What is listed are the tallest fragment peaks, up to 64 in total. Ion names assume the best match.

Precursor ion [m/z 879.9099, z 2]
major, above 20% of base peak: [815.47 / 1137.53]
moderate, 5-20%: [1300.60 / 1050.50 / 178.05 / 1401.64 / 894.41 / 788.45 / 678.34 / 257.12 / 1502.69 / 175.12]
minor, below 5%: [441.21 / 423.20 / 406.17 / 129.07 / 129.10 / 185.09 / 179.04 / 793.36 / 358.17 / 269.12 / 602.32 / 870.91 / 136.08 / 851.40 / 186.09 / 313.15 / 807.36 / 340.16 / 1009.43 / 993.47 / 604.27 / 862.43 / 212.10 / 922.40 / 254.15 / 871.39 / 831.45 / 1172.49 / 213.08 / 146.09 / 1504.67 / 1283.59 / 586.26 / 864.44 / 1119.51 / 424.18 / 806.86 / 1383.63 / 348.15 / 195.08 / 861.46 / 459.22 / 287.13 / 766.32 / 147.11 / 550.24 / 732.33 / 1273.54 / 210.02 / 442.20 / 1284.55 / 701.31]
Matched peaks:
147.11 → y1 +K
678.34 → y4 +C[Nethylmaleimide]FR
793.36 → y5 +D
894.41 → y6 +T
993.47 → y7 +V
1050.50 → y8 +G
1137.53 → y9 +S
1300.60 → y10 +Y
1401.64 → y11 +T
701.31 → y11²⁺
1502.69 → y12 +T
129.07 → b2 +AG
257.12 → b3 +Q
358.17 → b4 +T
459.22 → b5 +T
806.86 → b14²⁺
129.10 → y1-H2O
1119.51 → y9-H2O
1383.63 → y11-H2O
807.36 → y13-NH3²⁺
340.16 → b4-H2O
441.21 → b5-H2O
604.27 → b6-H2O
870.91 → p-H2O²⁺
871.39 → p-NH3²⁺
186.09 → int. GQ
269.12 → int. GQT-H2O
287.13 → int. GQT
136.08 → imm(Y)
Proposed peptides:
1) AGQTTYSGVTDC[Nethylmaleimide]FRK: near certain, 99%
Mods: N-ethylmaleimide on C12
Precursor mass error: +0.5 ppm
Matched intensity: 43%
Bond coverage: 11 of 14
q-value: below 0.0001
Protein: Electrogenic aspartate/glutamate antiporter SLC25A13, mitochondrial (Slc25a13, F1LZW6)
Residues: 555-569
Taxon: Rattus norvegicus
Measured neutral mass: 1757.805 Da
Order not shown by the fragments: A1-G2, C12-R14

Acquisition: The biological source of the sample is Rattus norvegicus. The sample: material: cardiac mitochondria; treatment: ex vivo ischemia-reperfusion; medium: hyperglycemic Krebs-Henseleit buffer. The enzyme used for digestion was trypsin. Source instrument: Q Exactive HF.